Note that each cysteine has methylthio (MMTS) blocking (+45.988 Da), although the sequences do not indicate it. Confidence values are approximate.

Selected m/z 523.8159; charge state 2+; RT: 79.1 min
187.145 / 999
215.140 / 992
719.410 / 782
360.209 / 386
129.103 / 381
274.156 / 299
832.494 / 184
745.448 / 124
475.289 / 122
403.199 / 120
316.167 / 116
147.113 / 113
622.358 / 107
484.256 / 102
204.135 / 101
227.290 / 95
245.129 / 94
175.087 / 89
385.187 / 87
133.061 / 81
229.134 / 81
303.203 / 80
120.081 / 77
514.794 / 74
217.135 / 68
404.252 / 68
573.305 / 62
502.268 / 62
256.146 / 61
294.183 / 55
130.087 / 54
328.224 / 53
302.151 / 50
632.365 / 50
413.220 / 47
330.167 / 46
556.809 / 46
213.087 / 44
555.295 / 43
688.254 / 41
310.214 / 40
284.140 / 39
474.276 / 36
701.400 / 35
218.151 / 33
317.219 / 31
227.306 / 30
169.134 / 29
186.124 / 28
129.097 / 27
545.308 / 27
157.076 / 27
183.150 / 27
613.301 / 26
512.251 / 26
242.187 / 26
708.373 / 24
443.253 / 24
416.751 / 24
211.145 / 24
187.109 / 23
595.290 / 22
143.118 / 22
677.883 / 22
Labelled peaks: y1 +K = 147.113, y2 +A = 218.151, y3 +V = 317.219, y4 +S = 404.252, y5 +A = 475.289, y6 +F = 622.358, y7 +P = 719.410, y7^2+ = 360.209, y8 +L = 832.494, y8^2+ = 416.751, b2 +TL = 215.140, b3 +L = 328.224, y1-18 = 129.103, y1-17 = 130.087, y7-18 = 701.400, b3-18 = 310.214, a2 = 187.145, int(LP-28) = 183.150, int(SV) = 187.109, int(LP) = 211.145, int(PF-28) = 217.135, int(PF) = 245.129, int(PFA) = 316.167, int(PFAS) = 403.199, int(PFASV) = 502.268, int(PFASVA) = 573.305, F immonium = 120.081
Possible identities: {"TLLPFASVAK": "99%"}
Chemical formula: C50H83N11O13; Mass error: +0.1 ppm; Matched intensity: 70%

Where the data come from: The origin of the sample is Arabidopsis thaliana. Sample conditions: strain: Col-0; material: seedlings, 7-day-old; extract: streptavidin pull-down of biotinylated proteins, on-bead trypsin digest. Proteolytic enzyme: trypsin. Instrument: Orbitrap Exploris 480; fragmentation: HCD.